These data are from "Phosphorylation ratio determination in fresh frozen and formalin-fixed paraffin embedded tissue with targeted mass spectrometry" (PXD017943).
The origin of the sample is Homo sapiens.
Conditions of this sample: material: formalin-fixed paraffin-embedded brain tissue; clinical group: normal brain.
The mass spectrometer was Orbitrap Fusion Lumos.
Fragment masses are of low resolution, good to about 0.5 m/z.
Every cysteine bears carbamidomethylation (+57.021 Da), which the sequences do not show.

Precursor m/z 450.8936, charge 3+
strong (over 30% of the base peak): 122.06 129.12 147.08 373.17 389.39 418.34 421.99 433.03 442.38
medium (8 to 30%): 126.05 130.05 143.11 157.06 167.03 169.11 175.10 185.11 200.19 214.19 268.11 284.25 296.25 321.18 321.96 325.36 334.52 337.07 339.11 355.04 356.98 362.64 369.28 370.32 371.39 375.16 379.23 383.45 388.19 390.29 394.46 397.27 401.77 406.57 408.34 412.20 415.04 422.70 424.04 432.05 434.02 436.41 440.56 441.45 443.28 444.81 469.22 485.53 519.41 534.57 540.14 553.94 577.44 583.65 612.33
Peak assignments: {"y1-H2O": 129.12, "y1": 147.08, "a2": 157.06, "b2": 185.11, "y6 2+": 370.32, "y3": 373.17, "b4": 412.20, "prec-H3PO4 3+": 418.34, "y11 3+": 421.99, "y4": 540.14, "b11-H3PO4 2+": 553.94, "b6": 612.33}
What it could be:
#1 SPVKAEAKS(ph)PEK | secure
Modifications: phosphorylation on S9 | Molecular formula: C55H96N15O22P | Precursor mass error: -0.2 ppm | Cleavages seen: 7 of 11 | Source protein: Neurofilament heavy polypeptide (NEFH, P12036) | Taxon: Homo sapiens | Measured neutral mass: 1349.659 Da | Order not fixed by the main ion series: V3-K4, A5-E6, A7-K8, P10-E11